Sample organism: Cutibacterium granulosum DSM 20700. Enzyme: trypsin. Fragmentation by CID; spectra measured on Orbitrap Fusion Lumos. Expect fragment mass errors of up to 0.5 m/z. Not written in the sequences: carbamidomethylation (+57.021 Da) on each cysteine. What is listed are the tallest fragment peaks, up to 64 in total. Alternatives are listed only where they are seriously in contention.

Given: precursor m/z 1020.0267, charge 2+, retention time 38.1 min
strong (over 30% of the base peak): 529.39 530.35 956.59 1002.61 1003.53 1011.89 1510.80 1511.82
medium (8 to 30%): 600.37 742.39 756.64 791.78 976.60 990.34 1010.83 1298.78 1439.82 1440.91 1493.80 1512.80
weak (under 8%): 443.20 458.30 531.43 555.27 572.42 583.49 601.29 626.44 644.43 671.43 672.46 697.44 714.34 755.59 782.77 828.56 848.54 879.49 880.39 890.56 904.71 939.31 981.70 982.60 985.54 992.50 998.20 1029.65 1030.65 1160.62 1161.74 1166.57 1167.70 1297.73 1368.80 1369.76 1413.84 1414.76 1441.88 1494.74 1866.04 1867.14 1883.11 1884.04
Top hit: RGSGLEAAHMGVTQDALLGR
Certainty: 99%
Monoisotopic mass: 2038.0378 Da
Intensity explained: 59%
Backbone bonds with an ion: 10 of 19
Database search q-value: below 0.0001
Organism: Cutibacterium granulosum
Fragment assignments: 458.30: y4, 529.39: y5, 530.35: y5 iso1, 572.42: a6, 600.37: b6, 601.29: b6 iso1, 626.44: y6-H2O, 644.43: y6, 671.43: b7, 742.39: b8, 791.78: b16(2+), 879.49: b9, 992.50: b10-H2O, 1010.83: precursor-H2O(2+), 1011.89: precursor-NH3(2+), 1029.65: y10, 1160.62: y11, 1161.74: y11 iso1, 1166.57: b12, 1167.70: b12 iso1, 1297.73: y12, 1368.80: y13, 1439.82: y14, 1493.80: b15-NH3, 1494.74: b15-NH3 iso1, 1510.80: b15, 1511.82: b15 iso1, 1866.04: y19-NH3, 1867.14: y19-NH3 iso1, 1883.11: y19, 1884.04: y19 iso1